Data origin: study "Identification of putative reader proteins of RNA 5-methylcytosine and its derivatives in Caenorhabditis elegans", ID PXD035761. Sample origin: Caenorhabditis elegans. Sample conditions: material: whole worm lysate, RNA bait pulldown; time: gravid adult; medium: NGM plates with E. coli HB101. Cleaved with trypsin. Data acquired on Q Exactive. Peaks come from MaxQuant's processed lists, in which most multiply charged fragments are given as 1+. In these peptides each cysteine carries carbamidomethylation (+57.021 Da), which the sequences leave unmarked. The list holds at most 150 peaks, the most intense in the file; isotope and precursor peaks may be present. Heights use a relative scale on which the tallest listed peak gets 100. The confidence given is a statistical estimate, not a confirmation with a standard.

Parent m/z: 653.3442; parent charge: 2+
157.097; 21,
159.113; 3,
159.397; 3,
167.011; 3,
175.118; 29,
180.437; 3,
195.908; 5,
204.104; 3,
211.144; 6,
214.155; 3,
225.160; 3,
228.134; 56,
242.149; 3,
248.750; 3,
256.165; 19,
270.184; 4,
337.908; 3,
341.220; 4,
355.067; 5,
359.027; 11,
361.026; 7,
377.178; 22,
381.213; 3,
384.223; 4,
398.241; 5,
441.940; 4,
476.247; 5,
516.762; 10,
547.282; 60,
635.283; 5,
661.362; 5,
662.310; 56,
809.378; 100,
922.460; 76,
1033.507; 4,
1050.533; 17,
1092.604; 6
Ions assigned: 175.118 = y1; 377.178 = y3; 476.247 = y4; 547.282 = y5; 662.310 = y6; 809.378 = y7; 922.460 = y8; 157.097 = b2; 256.165 = b3; 384.223 = b4; 516.762 = y9-H2O(2+); 214.155 = internal QL-CO; 228.134 = internal VQ; 242.149 = internal QL; 341.220 = internal VQL
Plausible peptides:
- GVVQLFN(+0.98)AVSDR | 0.99
Molecular formula: C57H92N16O19
Monoisotopic mass: 1304.6725 Da
Intensity explained: 81%
Cleavages seen: 9 of 11
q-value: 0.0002
Source protein: RRP15-like protein (F53E10.6, P91318)
Location: 107-118
Species: Caenorhabditis elegans
Residues whose order the peaks leave open: G1-V2, S10-D11